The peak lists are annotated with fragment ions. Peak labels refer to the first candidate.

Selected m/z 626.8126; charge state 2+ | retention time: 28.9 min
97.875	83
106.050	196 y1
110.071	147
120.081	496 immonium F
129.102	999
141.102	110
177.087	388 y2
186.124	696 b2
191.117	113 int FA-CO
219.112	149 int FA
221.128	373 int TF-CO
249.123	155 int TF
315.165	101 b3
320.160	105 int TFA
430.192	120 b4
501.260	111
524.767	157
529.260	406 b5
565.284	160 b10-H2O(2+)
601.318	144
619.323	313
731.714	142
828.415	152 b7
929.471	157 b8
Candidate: GKEDVGK(gg)TFAS, near certain
Modifications: a diglycine remnant of ubiquitin on K7
Formula: C53H85N15O20
Theoretical neutral mass: 1251.6095 Da
Precursor mass error: +0.9 ppm
Intensity explained: 63%
From protein: Protein RER1 (Rer1, Q9CQU3)
Protein positions: 186-196
Species: Mus musculus
Measured neutral mass: 1251.611 Da
Order taken from the database: G1-K2, G6-K7

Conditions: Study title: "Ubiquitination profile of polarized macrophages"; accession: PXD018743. The biological material was derived from Mus musculus. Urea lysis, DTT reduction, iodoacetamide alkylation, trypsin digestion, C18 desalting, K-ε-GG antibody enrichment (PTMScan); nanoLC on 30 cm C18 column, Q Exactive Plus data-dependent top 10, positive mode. The sample: material: macrophages; treatment: vehicle (PBS); extract: K-ε-GG ubiquitin remnant peptide enrichment. The protease used was trypsin. Fragmentation technique: HCD.